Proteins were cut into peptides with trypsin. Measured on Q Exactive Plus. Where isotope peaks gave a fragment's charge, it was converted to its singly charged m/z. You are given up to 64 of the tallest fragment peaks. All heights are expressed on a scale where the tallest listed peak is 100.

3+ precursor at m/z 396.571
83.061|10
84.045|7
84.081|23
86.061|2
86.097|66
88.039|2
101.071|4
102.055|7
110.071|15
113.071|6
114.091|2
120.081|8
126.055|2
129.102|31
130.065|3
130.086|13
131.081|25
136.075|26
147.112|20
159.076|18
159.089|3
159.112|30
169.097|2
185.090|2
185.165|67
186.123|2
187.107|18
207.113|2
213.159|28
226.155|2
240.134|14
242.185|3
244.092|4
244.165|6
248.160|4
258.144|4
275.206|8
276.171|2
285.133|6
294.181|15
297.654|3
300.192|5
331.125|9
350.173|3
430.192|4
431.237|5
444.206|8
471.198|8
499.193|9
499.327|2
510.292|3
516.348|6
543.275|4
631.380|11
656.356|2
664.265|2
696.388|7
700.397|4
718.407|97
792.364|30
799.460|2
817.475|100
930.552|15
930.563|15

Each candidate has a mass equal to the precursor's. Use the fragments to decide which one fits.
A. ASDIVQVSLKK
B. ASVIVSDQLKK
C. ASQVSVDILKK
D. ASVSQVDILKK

ASVIVSDQLKK, option B. Matches among the b and y ions: 3 for A, 9 for B, 3 for C and 5 for D.

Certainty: confident
Fragment ions:
84.045 → immonium Q-NH3
84.081 → immonium K-NH3
86.097 → immonium L/I
88.039 → immonium D
101.071 → immonium Q
129.102 → y1-H2O
130.086 → y1-NH3
131.081 → a2
147.112 → y1
159.076 → b2
159.112 → internal SV-CO
169.097 → internal SV-H2O
185.165 → internal VI-CO
187.107 → internal SV
213.159 → internal VI
240.134 → b3-H2O
242.185 → internal LK
244.092 → internal DQ
258.144 → b3
275.206 → y2
300.192 → internal SVI
331.125 → internal SDQ
430.192 → internal VSDQ
444.206 → internal SDQL
499.327 → y4-NH3
516.348 → y4
631.380 → y5
700.397 → y6-H2O
718.407 → y6
799.460 → y7-H2O
817.475 → y7
930.563 → y8